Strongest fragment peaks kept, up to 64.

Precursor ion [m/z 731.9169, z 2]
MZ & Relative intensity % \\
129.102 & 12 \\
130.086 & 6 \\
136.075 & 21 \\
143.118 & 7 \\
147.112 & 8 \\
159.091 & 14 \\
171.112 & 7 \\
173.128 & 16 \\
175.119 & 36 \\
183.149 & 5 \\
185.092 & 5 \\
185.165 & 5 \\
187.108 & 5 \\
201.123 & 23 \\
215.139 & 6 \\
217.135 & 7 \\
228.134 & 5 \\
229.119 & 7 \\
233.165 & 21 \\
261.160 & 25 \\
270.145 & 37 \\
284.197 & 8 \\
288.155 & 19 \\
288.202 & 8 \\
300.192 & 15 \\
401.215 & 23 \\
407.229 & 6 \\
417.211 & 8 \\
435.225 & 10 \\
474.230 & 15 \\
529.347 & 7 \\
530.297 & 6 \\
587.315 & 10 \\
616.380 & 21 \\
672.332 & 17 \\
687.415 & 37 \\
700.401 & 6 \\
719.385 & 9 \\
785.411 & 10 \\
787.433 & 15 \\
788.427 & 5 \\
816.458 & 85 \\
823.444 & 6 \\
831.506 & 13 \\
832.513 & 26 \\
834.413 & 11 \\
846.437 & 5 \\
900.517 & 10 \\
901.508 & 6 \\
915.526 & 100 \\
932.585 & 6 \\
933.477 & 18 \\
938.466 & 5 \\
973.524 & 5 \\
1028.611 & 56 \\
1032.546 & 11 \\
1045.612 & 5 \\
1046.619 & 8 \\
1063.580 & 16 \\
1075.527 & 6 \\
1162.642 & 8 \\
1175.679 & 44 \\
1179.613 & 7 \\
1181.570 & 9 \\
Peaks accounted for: int SI-CO at 173.13 | y1+ at 175.12 | int SI at 201.12 | int VE at 229.12 | int IF-CO at 233.17 | int IF at 261.16 | b3-H2O+ at 270.15 | b3+ at 288.16 | y2+ at 288.20 | a4+ at 407.23 | b4-H2O+ at 417.21 | b4+ at 435.23 | y4+ at 529.35 | b5-H2O+ at 530.30 | y5+ at 616.38 | y6+ at 687.42 | y7+ at 816.46 | y8+ at 915.53 | y9+ at 1028.61 | y10+ at 1175.68
ID: SSIFLVEASQILR
P(correct): 99%
PTMs: none; Elemental formula: C66H111N17O20; Calculated monoisotopic mass: 1461.8191 Da; Precursor mass error: +0.1 ppm; Cleavages seen: 9 of 12; Measured neutral mass: 1461.819 Da

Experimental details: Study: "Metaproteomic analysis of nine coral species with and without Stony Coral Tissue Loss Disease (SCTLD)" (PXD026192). Experimental condition: organism: Meandrina meandrites; material: coral nubbin (tissue with skeleton). Peptides were produced with trypsin as the protease. Instrument: Orbitrap Fusion Lumos.